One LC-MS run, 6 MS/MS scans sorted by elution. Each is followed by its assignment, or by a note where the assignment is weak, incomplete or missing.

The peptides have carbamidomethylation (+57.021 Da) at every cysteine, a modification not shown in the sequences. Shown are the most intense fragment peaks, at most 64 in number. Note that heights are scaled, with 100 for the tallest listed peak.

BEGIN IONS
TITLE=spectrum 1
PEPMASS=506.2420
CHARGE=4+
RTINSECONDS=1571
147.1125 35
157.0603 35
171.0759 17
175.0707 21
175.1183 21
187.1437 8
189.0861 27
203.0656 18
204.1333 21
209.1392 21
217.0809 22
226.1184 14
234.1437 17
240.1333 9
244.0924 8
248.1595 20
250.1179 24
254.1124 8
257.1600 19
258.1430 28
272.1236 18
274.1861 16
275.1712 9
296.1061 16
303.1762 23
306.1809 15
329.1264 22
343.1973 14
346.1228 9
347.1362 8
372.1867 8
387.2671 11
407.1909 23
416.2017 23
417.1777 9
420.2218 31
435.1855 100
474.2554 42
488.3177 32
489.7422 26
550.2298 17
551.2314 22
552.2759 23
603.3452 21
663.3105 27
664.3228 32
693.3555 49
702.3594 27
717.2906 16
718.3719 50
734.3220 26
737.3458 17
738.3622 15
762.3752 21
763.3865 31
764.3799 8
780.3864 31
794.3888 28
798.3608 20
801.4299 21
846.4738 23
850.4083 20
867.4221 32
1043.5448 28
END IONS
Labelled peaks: 175.1183 (y1 +R), 274.1861 (y2 +V), 387.2671 (y3 +L), 488.3177 (y4 +T), 603.3452 (y5 +D), 718.3719 (y6 +D), 846.4738 (y7 +K), 203.0656 (b2 +SD), 257.1600 (y2-NH3), 175.0707 (a2)
Peptide call: SDSQEKDQEQKDDTLVR as its M+1 isotope
Conf.: very high

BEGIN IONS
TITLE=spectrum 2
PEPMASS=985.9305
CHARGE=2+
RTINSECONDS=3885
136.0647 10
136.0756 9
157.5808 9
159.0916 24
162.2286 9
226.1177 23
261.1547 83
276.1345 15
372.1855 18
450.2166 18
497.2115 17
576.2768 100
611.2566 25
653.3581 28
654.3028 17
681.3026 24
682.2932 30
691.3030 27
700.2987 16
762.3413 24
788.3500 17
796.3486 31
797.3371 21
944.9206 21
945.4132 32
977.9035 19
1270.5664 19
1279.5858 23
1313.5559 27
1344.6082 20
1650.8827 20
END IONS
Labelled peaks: 261.1547 (y2 +NK), 576.2768 (y4 +WE), 691.3030 (y5 +D), 762.3413 (y6 +A), 797.3371 (y13++), 276.1345 (b2 +QF), 372.1855 (y3-H2O), 497.2115 (b4-NH3), 611.2566 (b5-NH3), 681.3026 (b6-H2O), 682.2932 (b6-NH3), 159.0916 (Imm-W)
Peptide call: QFTHNANFM[+15.9949]TADWENK as its M+1 isotope
Conf.: high

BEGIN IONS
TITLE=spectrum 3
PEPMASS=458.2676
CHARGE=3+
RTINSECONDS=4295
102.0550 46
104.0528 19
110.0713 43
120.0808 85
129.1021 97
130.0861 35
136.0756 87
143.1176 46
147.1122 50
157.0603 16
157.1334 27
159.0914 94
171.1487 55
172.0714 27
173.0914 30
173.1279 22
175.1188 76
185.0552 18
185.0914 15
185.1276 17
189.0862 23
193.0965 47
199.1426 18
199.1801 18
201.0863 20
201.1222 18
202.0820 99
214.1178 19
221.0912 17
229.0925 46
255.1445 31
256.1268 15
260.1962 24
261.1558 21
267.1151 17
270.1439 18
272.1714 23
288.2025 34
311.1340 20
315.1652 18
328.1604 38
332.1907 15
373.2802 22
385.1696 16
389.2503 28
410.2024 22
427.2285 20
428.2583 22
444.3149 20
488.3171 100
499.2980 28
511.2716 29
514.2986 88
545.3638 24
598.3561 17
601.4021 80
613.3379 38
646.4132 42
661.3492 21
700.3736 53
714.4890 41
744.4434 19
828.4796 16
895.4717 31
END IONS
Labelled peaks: 147.1122 (y1 +K), 260.1962 (y2 +L), 373.2802 (y3 +L), 444.3149 (y4 +A), 545.3638 (y5 +T), 646.4132 (y6 +T), 199.1426 (b2 +VV), 427.2285 (b5 +NGG), 129.1021 (y1-H2O), 130.0861 (y1-NH3), 828.4796 (y8-H2O), 410.2024 (b5-NH3), 171.1487 (a2), 102.0550 (Imm-E)
Peptide call: VVNGGVAETTALLK as its M+1 isotope
Conf.: very high

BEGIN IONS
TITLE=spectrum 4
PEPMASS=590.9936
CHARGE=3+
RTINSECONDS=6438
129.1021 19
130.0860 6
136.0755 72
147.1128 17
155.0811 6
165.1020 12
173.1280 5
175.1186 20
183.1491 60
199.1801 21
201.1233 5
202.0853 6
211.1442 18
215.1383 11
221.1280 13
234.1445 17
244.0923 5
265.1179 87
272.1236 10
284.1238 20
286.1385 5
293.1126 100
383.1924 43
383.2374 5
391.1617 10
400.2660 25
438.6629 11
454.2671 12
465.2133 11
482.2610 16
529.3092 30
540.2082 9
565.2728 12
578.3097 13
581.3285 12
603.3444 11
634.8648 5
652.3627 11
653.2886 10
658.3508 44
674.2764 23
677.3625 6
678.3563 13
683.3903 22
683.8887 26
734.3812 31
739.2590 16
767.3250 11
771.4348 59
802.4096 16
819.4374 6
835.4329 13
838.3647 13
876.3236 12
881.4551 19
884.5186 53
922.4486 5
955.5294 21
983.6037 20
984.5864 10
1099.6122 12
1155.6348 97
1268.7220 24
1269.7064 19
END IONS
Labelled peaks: no ion series assigned
Peptide call: not identified

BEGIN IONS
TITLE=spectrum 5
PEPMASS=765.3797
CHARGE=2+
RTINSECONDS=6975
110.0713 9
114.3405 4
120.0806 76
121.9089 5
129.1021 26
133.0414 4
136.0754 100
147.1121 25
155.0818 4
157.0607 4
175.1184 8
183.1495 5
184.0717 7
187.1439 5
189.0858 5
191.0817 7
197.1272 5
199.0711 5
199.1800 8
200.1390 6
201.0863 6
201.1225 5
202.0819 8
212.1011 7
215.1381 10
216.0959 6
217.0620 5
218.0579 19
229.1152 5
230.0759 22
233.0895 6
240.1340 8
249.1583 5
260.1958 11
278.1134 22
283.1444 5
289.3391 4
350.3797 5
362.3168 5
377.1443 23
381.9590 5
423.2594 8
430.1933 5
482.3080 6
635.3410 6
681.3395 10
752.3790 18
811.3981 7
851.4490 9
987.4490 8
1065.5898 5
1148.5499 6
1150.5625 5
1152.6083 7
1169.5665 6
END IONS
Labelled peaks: 147.1121 (y1 +K), 260.1958 (y2 +L), 423.2594 (y3 +Y), 681.3395 (y5 +EE), 752.3790 (y6 +A), 851.4490 (y7 +V), 1152.6083 (y10 +STL), 230.0759 (b2 +ND), 377.1443 (b3 +F), 129.1021 (y1-H2O), 202.0819 (a2), 187.1439 (int. TL-CO), 189.0858 (int. ST), 197.1272 (int. TL-H2O), 201.0863 (int. AE), 215.1381 (int. TL), 120.0806 (Imm-F), 136.0754 (Imm-Y)
Peptide call: NDFSTLVAEEYLK as its M+1 isotope
Conf.: very high

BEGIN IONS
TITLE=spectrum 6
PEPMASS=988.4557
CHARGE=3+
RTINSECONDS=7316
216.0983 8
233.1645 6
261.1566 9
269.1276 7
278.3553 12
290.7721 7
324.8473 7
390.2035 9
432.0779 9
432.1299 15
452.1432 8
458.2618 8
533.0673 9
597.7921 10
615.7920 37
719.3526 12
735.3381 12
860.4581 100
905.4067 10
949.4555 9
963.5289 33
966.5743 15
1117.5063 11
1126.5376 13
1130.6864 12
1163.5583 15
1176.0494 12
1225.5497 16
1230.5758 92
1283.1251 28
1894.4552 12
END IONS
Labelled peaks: 261.1566 (y2 +NK), 390.2035 (y3 +E), 719.3526 (y6 +TID), 949.4555 (y8 +TE), 1230.5758 (y11 +PPS), 615.7920 (y11++), 905.4067 (b8)
Peptide call: GFSWAEQVEQGEDGVLPPSTETIDENK as its M+1 isotope
Conf.: low
Next best: GFSWAEQVEQ[+0.9840]GEDGVLPPSTETIDENK (very low)
Either deamidation, or the instrument picked a heavier isotope.

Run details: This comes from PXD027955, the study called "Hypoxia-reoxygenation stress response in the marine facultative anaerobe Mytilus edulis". The sample analysed here came from Mytilus edulis. Sample details: material: digestive gland mitochondria; extract: phosphoprotein enrichment; treatment: normoxic control. Digestion protease: trypsin. MS used: Q Exactive.